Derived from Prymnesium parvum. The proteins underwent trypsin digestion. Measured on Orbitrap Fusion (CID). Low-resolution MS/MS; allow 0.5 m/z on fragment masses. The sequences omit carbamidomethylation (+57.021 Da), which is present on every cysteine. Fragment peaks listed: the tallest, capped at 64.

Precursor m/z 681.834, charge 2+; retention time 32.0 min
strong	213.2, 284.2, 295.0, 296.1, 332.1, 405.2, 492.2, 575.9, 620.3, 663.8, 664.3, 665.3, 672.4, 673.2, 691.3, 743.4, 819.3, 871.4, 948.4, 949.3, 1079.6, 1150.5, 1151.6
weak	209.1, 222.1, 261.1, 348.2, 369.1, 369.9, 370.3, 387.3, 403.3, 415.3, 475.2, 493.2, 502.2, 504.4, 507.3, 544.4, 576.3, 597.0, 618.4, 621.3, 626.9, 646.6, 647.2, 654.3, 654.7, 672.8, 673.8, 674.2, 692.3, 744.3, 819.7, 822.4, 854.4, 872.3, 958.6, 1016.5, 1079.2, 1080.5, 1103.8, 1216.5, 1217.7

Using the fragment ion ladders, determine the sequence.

The precursor m/z of 681.834 at charge 2+ translates to a neutral mass of 1361.653 Da.

y ions in order from the C-terminus, measured from water plus a proton (19.018):
y2 261.1: +242.1 = a gap consistent with E + L/I, or K/Q + N
y3 348.2: +87.1 = S
y4 405.2: +57.0 = G
y5 492.2: +87.0 = S
y6 620.3: +128.1 = K/Q
y7 691.3: +71.0 = A
y8 819.3: +128.0 = K/Q
y9 948.4: +129.1 = E
y10 1079.6: +131.2 = M
y11 1150.5: +70.9 = A
From the last y ion to the whole peptide (MH+): 212.2 = a gap consistent with D + P, or L/I + V

b ladder, starting at 1.007 for a proton, read from the N-terminus:
b2 213.2: +212.2 = a gap consistent with D + P, or L/I + V
b3 284.2: +71.0 = A
b4 415.3: +131.1 = M
b5 544.4: +129.1 = E
b6 672.4: +128.0 = K/Q
b7 743.4: +71.0 = A
b8 871.4: +128.0 = K/Q
b9 958.6: +87.2 = S
b? 1216.5: +257.9 = maybe E + E
From the last b ion up to MH+ less water: 128.2 = K/Q

Given the precursor mass, the b ion at 1216.5 and the y ion at 261.1 break bonds that are 113.9 apart: N

Putting the steps together: [212.2 Da]AME(K/Q)A(K/Q)SGSN(K/Q). This is not a full sequence.

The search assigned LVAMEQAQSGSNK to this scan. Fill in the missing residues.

- LV: calculated 212.152, observed 212.2
Its calculated mass is 1361.661 Da, and the precursor gives 1361.653.

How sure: 99%
Identified fragments:
* 1150.5 = y11
* 492.2 = y5
* 284.2 = b3
* 691.3 = y7
* 1151.6 = y11 iso1
* 819.3 = y8
* 948.4 = y9
* 620.3 = y6
* 1079.6 = y10
* 405.2 = y4
* 575.9 = y11(2+)
* 672.4 = b6
* 871.4 = b8
* 743.4 = b7
* 949.3 = y9 iso1
* 213.2 = b2
* 672.8 = parent-H2O(2+)
* 387.3 = a4
* 261.1 = y2
* 958.6 = b9
* 415.3 = b4
* 621.3 = y6 iso1
* 1080.5 = y10 iso1
* 692.3 = y7 iso1
* 872.3 = b8 iso1
* 744.3 = b7 iso1
* 654.3 = b6-H2O
* 475.2 = y5-NH3 or y9(2+)
* 854.4 = b8-NH3
* 1216.5 = b12
* 348.2 = y3
* 493.2 = y5 iso1
* 544.4 = b5